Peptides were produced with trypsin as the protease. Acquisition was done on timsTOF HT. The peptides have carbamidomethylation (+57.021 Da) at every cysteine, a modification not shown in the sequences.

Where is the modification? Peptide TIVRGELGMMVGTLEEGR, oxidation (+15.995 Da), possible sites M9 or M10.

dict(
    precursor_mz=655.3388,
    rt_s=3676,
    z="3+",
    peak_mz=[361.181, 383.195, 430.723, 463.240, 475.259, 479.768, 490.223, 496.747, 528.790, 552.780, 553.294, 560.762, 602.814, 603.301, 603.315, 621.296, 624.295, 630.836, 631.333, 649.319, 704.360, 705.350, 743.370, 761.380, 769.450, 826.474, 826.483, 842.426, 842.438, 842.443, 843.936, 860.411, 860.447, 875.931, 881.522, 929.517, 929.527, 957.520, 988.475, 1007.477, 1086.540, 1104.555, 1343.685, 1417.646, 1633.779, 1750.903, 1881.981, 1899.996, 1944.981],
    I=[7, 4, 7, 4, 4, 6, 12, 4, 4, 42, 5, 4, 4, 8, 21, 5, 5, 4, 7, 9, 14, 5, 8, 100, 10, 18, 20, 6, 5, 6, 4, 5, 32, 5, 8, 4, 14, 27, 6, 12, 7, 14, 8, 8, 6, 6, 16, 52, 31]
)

b9 at 957.520 and y9 at 1007.477: consistent with M10, not with M9. The residue carrying it is M10: TIVRGELGMM(+15.99)VGTLEEGR.

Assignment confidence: 0.99
Annotation: 361.181 y3; 430.723 y8++; 490.223 y4; 552.780 b10++; 560.762 y10-H2O++; 603.315 y5; 630.836 b12++; 704.360 y6; 743.370 y7-H2O; 761.380 y7; 769.450 b7; 826.474 b8; 842.438 y8-H2O; 860.447 y8; 929.527 a9; 957.520 b9; 1007.477 y9; 1086.540 b10-H2O; 1104.555 b10; 1343.685 b13-H2O; 1633.779 y15-NH3